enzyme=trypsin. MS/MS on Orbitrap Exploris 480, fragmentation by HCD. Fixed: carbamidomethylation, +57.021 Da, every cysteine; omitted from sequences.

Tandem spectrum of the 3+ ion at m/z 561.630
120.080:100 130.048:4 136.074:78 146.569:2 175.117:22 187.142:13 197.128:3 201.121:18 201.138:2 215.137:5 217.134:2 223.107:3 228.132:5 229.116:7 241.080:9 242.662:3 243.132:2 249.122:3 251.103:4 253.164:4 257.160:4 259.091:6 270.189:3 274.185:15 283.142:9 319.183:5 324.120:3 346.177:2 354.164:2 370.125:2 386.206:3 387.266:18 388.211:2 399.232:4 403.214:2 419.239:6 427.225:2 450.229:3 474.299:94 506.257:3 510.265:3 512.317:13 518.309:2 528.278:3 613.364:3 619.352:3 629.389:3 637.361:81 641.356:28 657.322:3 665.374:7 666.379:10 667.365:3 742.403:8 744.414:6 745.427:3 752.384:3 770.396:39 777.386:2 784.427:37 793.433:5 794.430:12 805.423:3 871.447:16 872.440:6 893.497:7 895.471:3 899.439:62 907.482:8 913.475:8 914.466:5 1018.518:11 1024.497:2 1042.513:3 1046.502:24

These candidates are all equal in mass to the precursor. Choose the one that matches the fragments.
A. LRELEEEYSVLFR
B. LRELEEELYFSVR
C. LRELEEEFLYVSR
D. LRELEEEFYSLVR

Final answer: D, LRELEEEFYSLVR. Ion types: b and y; matched: 11 for A, 12 for B, 14 for C and 17 for D.

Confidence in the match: almost certain, 99%
Peak assignments: 175.117 -> y1+ | 274.185 -> y2+ | 387.266 -> y3+ | 474.299 -> y4+ | 637.361 -> y5+ | 319.183 -> y5++ | 784.427 -> y6+ | 913.475 -> y7+ | 1042.513 -> y8+ | 270.189 -> b2+ | 399.232 -> b3+ | 512.317 -> b4+ | 641.356 -> b5+ | 770.396 -> b6+ | 899.439 -> b7+ | 450.229 -> b7++ | 1046.502 -> b8+ | 257.160 -> y2-NH3+ | 619.352 -> y5-H2O+ | 1024.497 -> y8-H2O+ | 253.164 -> b2-NH3+ | 752.384 -> b6-H2O+ | 613.364 -> a5+ | 742.403 -> a6+ | 871.447 -> a7+ | 201.121 -> int SL | 215.137 -> int EL-CO | 223.107 -> int YS-CO | 241.080 -> int EE-H2O | 243.132 -> int EL | 251.103 -> int YS | 259.091 -> int EE | 120.080 -> Imm-F | 136.074 -> Imm-Y